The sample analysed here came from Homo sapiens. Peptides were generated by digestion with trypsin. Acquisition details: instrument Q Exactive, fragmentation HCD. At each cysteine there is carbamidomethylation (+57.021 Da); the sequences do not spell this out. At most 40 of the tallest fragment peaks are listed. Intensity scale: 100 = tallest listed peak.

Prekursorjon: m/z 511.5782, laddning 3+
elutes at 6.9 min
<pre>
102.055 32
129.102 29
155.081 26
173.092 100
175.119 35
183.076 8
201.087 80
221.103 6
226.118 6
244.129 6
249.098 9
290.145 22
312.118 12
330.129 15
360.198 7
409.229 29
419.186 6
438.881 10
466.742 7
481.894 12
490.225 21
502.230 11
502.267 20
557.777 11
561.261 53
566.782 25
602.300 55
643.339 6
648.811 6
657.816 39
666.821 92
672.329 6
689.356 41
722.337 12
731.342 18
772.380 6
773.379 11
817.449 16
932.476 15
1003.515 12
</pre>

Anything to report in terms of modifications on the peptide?
Reportable modification: yes; deamidation on Q3.

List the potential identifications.
AEQ(+0.98)AEADKKAAEDR (confidence 99%)

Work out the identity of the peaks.
173.092: a2 | 666.821: y12^2 | 201.087: b2 | 602.300: y11^2 | 561.261: y5 | 689.356: y6 | 657.816: y12-18^2 | 175.119: y1 | 102.055: imm(E) | 409.229: y7^2 | 566.782: y10^2 | 290.145: y2 | 490.225: y4 | 731.342: y13^2 | 817.449: y7 | 330.129: b3 | 932.476: y8 | 1003.515: y9 | 722.337: y13-18^2 | 312.118: b3-18 | 183.076: b2-18 | 466.742: y8^2 | 672.329: y6-17 | 244.129: int DK | 419.186: y3